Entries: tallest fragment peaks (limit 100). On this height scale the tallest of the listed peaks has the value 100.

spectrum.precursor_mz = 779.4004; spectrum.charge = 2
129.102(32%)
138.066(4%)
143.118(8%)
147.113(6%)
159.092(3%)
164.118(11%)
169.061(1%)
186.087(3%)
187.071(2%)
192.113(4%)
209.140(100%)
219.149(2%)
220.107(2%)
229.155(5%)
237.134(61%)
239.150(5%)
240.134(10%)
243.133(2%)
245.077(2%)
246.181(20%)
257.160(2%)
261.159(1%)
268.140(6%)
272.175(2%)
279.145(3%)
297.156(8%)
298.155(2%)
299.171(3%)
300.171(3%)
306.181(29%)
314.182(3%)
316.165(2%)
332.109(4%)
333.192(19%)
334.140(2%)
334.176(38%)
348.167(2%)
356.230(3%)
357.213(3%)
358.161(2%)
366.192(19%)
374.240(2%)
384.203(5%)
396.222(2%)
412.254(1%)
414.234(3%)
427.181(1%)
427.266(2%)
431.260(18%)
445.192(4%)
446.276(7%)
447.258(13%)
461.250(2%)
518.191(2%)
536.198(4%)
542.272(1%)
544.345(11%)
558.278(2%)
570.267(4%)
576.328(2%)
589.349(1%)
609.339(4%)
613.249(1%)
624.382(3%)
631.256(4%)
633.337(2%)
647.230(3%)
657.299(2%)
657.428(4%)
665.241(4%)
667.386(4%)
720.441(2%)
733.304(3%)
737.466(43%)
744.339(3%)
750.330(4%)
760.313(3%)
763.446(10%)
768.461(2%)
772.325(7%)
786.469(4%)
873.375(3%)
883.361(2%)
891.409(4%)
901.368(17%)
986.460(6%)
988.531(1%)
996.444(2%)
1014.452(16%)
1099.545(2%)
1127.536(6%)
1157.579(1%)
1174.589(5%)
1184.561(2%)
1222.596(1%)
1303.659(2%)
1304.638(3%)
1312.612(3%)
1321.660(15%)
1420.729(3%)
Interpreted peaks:
  246.181 y(2)
  374.240 y(3)
  431.260 y(4)
  544.345 y(5)
  657.428 y(6)
  786.469 y(7)
  988.531 y(9)
  1174.589 y(11)
  1321.660 y(12)
  1420.729 y(13)
  237.134 b(2)
  384.203 b(3)
  570.267 b(5)
  657.299 b(6)
  772.325 b(7)
  901.368 b(8)
  1014.452 b(9)
  1127.536 b(10)
  1184.561 b(11)
  1312.612 b(12)
  229.155 y(2)-NH3
  356.230 y(3)-H2O
  357.213 y(3)-NH3
  414.234 y(4)-NH3
  768.461 y(7)-H2O
  1303.659 y(12)-H2O
  1304.638 y(12)-NH3
  366.192 b(3)-H2O
  883.361 b(8)-H2O
  996.444 b(9)-H2O
  209.140 a(2)
  542.272 a(5)
  873.375 a(8)
  986.460 a(9)
  1099.545 a(10)
  169.061 int GE-H2O
  186.087 int GQ
  187.071 int GE
  243.133 int EL
  245.077 int DE
  257.160 int QK
  299.171 int IGQ
  314.182 int GQK
  332.109 int ESD
  334.140 int FGE
  358.161 int DEL
  412.254 int LIGQ
  427.266 int IGQK
  445.192 int SDEL
Shortlist:
- HVFGESDELIGQKV (prob. 99%)
PTMs: none
Molecular formula: C69H108N18O23
Calculated mass: 1556.7835 Da
Cleavages seen: 11 of 13
From protein: Triosephosphate isomerase (TPI1, P60174)
Residues: 101-114
Precursor neutral mass: 1556.786 Da

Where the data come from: Sample species: Homo sapiens. Sample conditions: clinical group: histologically normal; time: adult; material: monocytes; extract: basic reversed-phase peptide fractionation; method: basic reversed-phase fractionation, LTQ Orbitrap Elite; fraction: 03. Fragmentation: HCD.